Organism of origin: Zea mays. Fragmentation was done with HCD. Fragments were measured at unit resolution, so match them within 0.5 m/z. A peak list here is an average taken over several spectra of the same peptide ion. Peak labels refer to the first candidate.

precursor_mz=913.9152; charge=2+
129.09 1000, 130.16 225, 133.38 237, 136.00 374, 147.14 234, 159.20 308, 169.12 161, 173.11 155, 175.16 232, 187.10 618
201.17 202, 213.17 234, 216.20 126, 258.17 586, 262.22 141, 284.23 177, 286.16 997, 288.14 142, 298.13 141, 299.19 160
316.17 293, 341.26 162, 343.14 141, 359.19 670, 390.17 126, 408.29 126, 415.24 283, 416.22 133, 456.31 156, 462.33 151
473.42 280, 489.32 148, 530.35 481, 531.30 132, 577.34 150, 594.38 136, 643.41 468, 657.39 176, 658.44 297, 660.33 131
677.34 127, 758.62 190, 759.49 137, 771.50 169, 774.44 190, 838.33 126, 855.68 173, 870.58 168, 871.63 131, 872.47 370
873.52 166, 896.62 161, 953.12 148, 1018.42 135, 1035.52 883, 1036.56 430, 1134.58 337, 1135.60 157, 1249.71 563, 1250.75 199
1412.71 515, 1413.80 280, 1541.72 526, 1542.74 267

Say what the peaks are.
147.14 → y1 +K
262.22 → y2 +D
359.19 → y3 +P
473.42 → y4 +N
530.35 → y5 +G
643.41 → y6 +L
872.47 → y8 +ND
1035.52 → y9 +Y
1134.58 → y10 +V
1249.71 → y11 +D
1412.71 → y12 +Y
1541.72 → y13 +E
771.50 → y13(2+)
286.16 → b2 +VW
415.24 → b3 +E
129.09 → y1-H2O
341.26 → y3-H2O
456.31 → y4-NH3
774.44 → b6-H2O
258.17 → a2
136.00 → Y immonium
159.20 → W immonium
531.30 → y5 iso1
873.52 → y8 iso1
1036.56 → y9 iso1
1135.60 → y10 iso1
1250.75 → y11 iso1
1413.80 → y12 iso1
1542.74 → y13 iso1

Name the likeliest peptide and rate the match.
VWEYDVYNDLGNPDK (0.99)

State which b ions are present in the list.
b2 and b3.